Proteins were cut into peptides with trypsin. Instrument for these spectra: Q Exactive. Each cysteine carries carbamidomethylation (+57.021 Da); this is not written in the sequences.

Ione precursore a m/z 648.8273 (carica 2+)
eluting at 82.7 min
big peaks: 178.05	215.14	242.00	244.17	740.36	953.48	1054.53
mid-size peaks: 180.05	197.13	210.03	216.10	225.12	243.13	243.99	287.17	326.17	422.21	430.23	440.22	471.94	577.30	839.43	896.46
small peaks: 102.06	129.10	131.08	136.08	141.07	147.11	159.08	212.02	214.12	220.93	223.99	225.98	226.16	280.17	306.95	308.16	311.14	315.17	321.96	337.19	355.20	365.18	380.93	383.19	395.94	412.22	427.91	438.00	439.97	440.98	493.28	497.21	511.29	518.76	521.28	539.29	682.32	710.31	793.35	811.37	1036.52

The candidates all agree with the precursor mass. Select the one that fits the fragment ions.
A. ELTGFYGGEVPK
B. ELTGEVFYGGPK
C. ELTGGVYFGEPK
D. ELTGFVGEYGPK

The answer is ELTGGVYFGEPK, option C. b and y ion matches: 6 for A, 7 for B, 10 for C and 6 for D.

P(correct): 0.99
Marked peaks:
215.14 → a2
244.17 → y2
740.36 → y6
1054.53 → y10
953.48 → y9
577.30 → y5
243.13 → b2
896.46 → y8
430.23 → y4
440.22 → b5-H2O
326.17 → b3-H2O
225.12 → b2-H2O
839.43 → y7
216.10 → internal TGG
129.10 → y1-H2O
226.16 → y2-H2O
159.08 → internal TG
383.19 → b4-H2O
539.29 → b6-H2O
355.20 → y3-H2O
102.06 → a1
315.17 → internal TGGV
412.22 → y4-H2O
147.11 → y1
136.08 → Imm-Y
497.21 → internal YFGE
311.14 → internal YF
518.76 → y10-H2O^2
141.07 → internal TG-H2O
214.12 → internal GGV
1036.52 → y10-H2O
131.08 → internal TG-CO